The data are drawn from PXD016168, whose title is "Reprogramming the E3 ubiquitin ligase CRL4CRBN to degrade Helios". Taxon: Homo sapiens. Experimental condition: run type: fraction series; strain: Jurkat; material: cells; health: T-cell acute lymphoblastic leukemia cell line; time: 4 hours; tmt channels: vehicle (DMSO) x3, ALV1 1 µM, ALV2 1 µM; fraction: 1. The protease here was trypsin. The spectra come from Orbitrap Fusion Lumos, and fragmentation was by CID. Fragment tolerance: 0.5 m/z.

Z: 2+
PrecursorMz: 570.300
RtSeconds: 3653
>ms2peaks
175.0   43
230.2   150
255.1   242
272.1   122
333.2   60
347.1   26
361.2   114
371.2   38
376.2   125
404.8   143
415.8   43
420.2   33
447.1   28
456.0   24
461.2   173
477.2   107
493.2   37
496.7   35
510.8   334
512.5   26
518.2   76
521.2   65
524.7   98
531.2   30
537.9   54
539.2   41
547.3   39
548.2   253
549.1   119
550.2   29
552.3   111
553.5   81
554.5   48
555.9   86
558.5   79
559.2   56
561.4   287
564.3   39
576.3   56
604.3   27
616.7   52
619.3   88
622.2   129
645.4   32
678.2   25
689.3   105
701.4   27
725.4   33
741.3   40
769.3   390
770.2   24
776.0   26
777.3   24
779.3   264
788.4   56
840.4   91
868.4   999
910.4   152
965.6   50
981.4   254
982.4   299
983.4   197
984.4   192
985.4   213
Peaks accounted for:
  175.0 y_1 +R
  272.1 y_2 +P
  371.2 y_3 +V
  518.2 y_4 +F
  619.3 y_5 +T
  779.3 y_6 +C(cam)
  361.2 b_1 +(tmt)-M
  521.2 b_2 +C(cam)
  622.2 b_3 +T
  769.3 b_4 +F
  868.4 b_5 +V
  965.6 b_6 +P
  255.1 y_2-NH3
  604.3 b_3-H2O
  333.2 a_1
  493.2 a_2
  840.4 a_5
  561.4 precursor-H2O²⁺
  770.2 b_4 iso1
Possible peptides: {"(tmt)-MC(cam)TFVPR": "firm"}
Modified residues: a TMT 6/10/11-plex tag on the N-terminus and carbamidomethylation on C2
Chemical formula: C47[13C]4H83N12[15N]O12S2
Calculated monoisotopic mass: 1138.5830 Da
Share of listed intensity explained: 43%
Neutral mass: 1138.585 Da